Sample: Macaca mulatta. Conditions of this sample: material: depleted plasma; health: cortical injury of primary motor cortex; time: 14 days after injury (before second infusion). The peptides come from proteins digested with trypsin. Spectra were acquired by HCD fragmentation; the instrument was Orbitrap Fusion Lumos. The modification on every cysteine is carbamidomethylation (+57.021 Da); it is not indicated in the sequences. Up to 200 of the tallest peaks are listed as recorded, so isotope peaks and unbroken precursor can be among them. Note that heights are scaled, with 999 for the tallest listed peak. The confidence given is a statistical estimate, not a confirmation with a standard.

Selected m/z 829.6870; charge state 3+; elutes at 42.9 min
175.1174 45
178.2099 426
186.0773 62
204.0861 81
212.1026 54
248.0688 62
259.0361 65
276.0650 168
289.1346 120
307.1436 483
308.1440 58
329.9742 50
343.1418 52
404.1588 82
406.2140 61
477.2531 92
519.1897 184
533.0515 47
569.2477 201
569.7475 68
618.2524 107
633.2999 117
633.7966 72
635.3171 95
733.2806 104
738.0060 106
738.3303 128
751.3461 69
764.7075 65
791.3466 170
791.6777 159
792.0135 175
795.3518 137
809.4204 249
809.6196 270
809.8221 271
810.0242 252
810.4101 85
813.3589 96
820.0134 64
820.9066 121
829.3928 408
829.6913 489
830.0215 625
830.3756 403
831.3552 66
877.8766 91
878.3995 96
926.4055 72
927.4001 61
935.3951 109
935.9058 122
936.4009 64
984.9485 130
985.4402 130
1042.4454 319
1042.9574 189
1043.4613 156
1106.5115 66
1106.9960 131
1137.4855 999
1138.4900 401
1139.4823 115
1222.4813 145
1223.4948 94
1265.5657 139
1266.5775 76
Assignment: DCKDVDECSLKPNMCGTAVCK
Est. probability: 0.99
Molecular formula: C97H163N29O37S5
Intensity explained: 61%
Bonds covered: 15 of 20
Measured neutral mass: 2486.039 Da
Fragment assignments:
* 212.10 = internal-PN
* 248.07 = a2
* 276.07 = b2
* 289.13 = y2-H2O
* 307.14 = y2
* 308.14 = y2 iso1
* 343.14 = internal-PNM
* 404.16 = b3
* 406.21 = y3
* 477.25 = y4
* 519.19 = b4
* 569.25 = y10++
* 569.75 = y10++ iso1
* 618.25 = b5
* 633.30 = y11++
* 633.80 = y11++ iso1
* 635.32 = y6
* 733.28 = b6
* 738.01 = y19+++
* 791.35 = y20+++
* 791.68 = y20+++ iso1
* 792.01 = y20+++ iso2
* 795.35 = y7
* 813.36 = y14++
* 829.69 = precursor+++
* 830.02 = precursor+++ iso1
* 877.88 = y15++
* 926.41 = y8
* 935.40 = y16++
* 984.95 = y17++
* 1042.45 = y18++
* 1106.51 = y19++
* 1137.49 = y10
* 1138.49 = y10 iso1
* 1222.48 = b10
* 1223.49 = b10 iso1
* 1265.57 = y11
* 1266.58 = y11 iso1